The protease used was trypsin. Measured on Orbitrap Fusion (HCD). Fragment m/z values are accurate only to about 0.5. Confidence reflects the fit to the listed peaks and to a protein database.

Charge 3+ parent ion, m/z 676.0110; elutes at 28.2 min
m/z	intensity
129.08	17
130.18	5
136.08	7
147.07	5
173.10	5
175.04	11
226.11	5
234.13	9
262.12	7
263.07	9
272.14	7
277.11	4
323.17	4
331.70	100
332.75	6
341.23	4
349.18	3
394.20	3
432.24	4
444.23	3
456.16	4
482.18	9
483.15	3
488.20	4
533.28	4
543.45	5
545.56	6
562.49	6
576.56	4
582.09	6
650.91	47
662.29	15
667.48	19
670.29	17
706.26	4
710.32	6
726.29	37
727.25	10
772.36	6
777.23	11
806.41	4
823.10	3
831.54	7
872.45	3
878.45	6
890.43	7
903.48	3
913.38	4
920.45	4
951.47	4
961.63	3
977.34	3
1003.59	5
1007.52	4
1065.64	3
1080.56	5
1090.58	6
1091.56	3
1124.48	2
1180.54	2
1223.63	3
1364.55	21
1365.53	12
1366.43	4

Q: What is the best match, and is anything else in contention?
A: RLPDEDPQNLADPAYRR (99%)

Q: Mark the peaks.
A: 175.04 is y1, 662.29 is y5, 331.70 is y5^2, 777.23 is y6, 650.91 is y11^2, 482.18 is b4, 726.29 is b6, 951.47 is b8, 533.28 is b9^2, 1364.55 is b12, 349.18 is b3-H2O, 129.08 is a1, 670.29 is prec-H2O^3, 136.08 is Y immonium, 483.15 is b4 iso1, 727.25 is b6 iso1, 1365.53 is b12 iso1

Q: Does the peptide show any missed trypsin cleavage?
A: Yes; the enzyme missed 2, after R1 and R16.